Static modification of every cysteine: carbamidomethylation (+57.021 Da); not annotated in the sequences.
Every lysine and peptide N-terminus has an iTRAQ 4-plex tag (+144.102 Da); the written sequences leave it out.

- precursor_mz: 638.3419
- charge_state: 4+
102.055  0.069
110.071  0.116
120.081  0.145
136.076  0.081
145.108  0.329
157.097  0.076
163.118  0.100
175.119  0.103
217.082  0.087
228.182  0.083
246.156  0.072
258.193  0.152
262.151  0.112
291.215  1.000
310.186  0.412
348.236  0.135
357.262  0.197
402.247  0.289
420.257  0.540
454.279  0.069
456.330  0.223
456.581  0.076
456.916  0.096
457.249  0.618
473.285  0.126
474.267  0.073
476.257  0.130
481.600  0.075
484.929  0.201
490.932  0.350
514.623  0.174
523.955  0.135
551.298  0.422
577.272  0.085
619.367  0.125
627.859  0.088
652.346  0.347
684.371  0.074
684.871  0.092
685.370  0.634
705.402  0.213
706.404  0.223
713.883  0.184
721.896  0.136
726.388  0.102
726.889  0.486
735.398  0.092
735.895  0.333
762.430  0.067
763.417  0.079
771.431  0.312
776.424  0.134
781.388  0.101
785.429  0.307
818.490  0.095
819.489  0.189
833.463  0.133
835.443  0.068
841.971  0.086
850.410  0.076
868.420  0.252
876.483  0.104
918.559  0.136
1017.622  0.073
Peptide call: SKDSEFKDTVISETMEK [confident]
PTMs: only the fixed ones
Precursor mass error: +0.1 ppm
Intensity explained: 64%
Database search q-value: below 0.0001
Protein's organism: Mus musculus
Stretches of unproven order: S1-D3, F6-K7
What each peak is:
mz,ion
102.055,Imm-E
120.081,Imm-F
145.108,whole tag
217.082,int(SE)
291.215,y1
310.186,b3++
402.247,y2-H2O
420.257,y2
457.249,b8+++
490.932,b9+++
523.955,b10+++
551.298,y3
619.367,b3
627.859,b7++
652.346,y4
685.370,b8++
706.404,b4
726.889,b9-H2O++
735.895,b9++
776.424,b10-H2O++
781.388,y5
785.429,b10++
833.463,b11-NH3++
835.443,b5
841.971,b11++
850.410,y6-H2O
868.420,y6
876.483,b12-H2O++

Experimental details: The sample was prepared from Mus musculus. Sample conditions: material: sperm; itraq mix: Cmtm4 knockout and wild type. Proteolysis: trypsin. The measurements were made on Q Exactive.